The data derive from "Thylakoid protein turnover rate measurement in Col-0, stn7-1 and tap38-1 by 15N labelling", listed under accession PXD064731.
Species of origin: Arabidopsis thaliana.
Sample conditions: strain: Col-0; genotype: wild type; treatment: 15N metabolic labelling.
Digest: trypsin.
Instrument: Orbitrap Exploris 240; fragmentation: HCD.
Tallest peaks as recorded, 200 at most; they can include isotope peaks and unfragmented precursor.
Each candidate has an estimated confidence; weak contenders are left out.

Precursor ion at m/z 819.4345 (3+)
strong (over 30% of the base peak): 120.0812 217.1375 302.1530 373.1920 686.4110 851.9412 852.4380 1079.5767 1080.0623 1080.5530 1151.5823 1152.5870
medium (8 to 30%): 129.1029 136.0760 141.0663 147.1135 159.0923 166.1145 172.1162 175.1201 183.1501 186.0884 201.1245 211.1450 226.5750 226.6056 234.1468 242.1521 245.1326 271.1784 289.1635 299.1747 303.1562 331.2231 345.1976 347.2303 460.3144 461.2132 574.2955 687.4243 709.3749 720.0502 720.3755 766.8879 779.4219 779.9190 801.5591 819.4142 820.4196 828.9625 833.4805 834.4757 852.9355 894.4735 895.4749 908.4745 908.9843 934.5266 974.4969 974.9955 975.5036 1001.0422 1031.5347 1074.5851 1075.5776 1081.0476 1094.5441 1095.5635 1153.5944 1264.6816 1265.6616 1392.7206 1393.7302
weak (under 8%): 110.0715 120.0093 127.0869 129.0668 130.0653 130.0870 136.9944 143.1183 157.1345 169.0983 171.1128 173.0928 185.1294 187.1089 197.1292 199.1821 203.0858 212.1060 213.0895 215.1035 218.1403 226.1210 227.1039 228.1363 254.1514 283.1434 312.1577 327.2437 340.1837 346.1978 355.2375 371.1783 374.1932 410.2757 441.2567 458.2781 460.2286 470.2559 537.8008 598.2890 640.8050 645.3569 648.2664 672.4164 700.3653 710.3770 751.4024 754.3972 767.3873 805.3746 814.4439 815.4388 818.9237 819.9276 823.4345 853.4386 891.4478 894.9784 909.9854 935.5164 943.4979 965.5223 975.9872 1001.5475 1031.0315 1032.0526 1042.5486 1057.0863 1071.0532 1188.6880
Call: GGAIPLC(cam)MVGEFNLPLDIIDRR, 0.90
PTMs: carbamidomethylation on C7 | Elemental formula: C108H178N30O31S2 | Theoretical neutral mass: 2455.2716 Da | Error: +4.1 ppm | Matched intensity: 19% | Bonds covered: 10 of 21 | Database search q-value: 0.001 | From protein: Geranylgeranyl diphosphate reductase, chloroplastic (CHLP, Q9CA67) | Location: 95-116 | Organism: Arabidopsis thaliana | Residues whose order the peaks leave open: G1-A3, G10-D17, I18-D20
Assignments:
| m/z | ion |
|---|---|
| 1079.5767 | y18++ |
| 120.0812 | Imm-F |
| 186.0884 | b3+ |
| 271.1784 | a4+ |
| 779.4219 | y13++ |
| 175.1201 | y1+ |
| 974.4969 | y16++ |
| 1031.5347 | y17++ M+1 |
| 974.9955 | y16++ M+1 |
| 894.4735 | y15++ |
| 331.2231 | y2+ |
| 975.5036 | y16++ M+2 |
| 299.1747 | b4+ |
| 166.1145 | y2++ |
| 895.4749 | y15++ M+2 |
| 779.9190 | y13++ M+1 |
| 828.9625 | y14++ |
| 894.9784 | y15++ M+1 |
| 1031.0315 | y17++ |
| 672.4164 | y5+ |
| 1071.0532 | y18-NH3++ |